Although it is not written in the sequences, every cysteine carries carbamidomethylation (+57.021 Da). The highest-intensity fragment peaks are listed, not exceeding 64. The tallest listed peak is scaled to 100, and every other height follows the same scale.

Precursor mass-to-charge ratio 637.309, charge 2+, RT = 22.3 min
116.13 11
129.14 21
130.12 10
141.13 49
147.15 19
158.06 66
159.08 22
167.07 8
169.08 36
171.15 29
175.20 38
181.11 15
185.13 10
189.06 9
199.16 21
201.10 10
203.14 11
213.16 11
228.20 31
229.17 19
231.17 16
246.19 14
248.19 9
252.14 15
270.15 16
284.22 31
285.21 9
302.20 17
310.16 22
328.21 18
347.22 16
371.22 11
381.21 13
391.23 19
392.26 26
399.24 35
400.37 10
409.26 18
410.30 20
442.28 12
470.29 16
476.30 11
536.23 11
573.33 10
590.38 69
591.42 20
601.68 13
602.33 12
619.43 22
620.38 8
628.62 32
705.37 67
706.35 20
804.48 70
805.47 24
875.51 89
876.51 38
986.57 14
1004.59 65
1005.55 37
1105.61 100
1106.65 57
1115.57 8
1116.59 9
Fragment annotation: 175.20 is y1; 246.19 is y2; 347.22 is y3; 476.30 is y4; 590.38 is y5; 705.37 is y6; 804.48 is y7; 875.51 is y8; 1004.59 is y9; 1105.61 is y10; 169.08 is b2; 270.15 is b3; 399.24 is b4; 470.29 is b5; 228.20 is y2-H2O; 573.33 is y5-NH3; 986.57 is y9-H2O; 252.14 is b3-H2O; 381.21 is b4-H2O; 141.13 is a2; 371.22 is a4; 442.28 is a5; 628.62 is precursor-H2O^2+; 400.37 is b4 M+1; 591.42 is y5 M+1; 706.35 is y6 M+1; 805.47 is y7 M+1; 876.51 is y8 M+1; 1005.55 is y9 M+1; 1106.65 is y10 M+1
Putative peptide: APTEAVDNETAR
Confidence: confident
PTMs: none; Elemental formula: C51H84N16O22; Calculated mass: 1272.5946 Da; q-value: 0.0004; Organism: Trypanosoma brucei; Neutral mass: 1272.603 Da; Residues the ladder does not order: A1-P2

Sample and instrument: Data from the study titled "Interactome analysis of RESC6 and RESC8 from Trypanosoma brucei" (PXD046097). The sample comes from Trypanosoma brucei. Recorded for this sample: strain: procyclic form 29-13; material: mitochondrial extract; extract: streptavidin pulldown of biotinylated proteins; genotype: parental (no TurboID). Protein cleavage by trypsin. MS2 spectra: HCD, acquired on Orbitrap Fusion Lumos. Fragment tolerance: 0.5 m/z.